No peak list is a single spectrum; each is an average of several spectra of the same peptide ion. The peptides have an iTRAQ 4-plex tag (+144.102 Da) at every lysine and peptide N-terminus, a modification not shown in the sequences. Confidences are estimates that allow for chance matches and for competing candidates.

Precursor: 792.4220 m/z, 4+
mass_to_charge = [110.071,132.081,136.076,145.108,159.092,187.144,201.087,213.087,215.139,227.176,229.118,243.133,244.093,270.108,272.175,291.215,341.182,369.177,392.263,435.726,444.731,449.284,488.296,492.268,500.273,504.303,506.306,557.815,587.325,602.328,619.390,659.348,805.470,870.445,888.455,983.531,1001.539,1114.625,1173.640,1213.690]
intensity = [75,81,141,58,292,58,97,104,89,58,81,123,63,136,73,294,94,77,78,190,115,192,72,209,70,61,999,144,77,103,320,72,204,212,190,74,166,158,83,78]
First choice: TINEGQTILVVFNEGYAPDGVWLGGTK
Est. probability: 0.99
PTMs: only the fixed ones
Chemical formula: C139[13C]6H224N34[15N]2O43
Intensity explained: 76%
Bond coverage: 13 of 26
Source protein: Profilin (Pfn, Q8I2J4)
Taxon: Plasmodium falciparum
Order not fixed by the main ion series: T1-E4, Q6-T7, V11-A17, P18-V21
Fragment ions:
imm. Y: 136.076
intact tag: 145.108
imm. W: 159.092
int TI-CO: 187.144
int PD: 213.087
int TI: 215.139
int IL: 227.176
int NE: 244.093
int PDG: 270.108
y1: 291.215
int PDGV: 369.177
y2: 392.263
y3: 449.284
y4-H2O: 488.296
y4: 506.306
y10++: 587.325
b4: 602.328
y5: 619.390
b5: 659.348
y6: 805.470
b7-H2O: 870.445
b7: 888.455
b8-H2O: 983.531
b8: 1001.539
b9: 1114.625
y10: 1173.640
b10: 1213.690

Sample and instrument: The sample analysed here came from Plasmodium falciparum. Frag. method: HCD.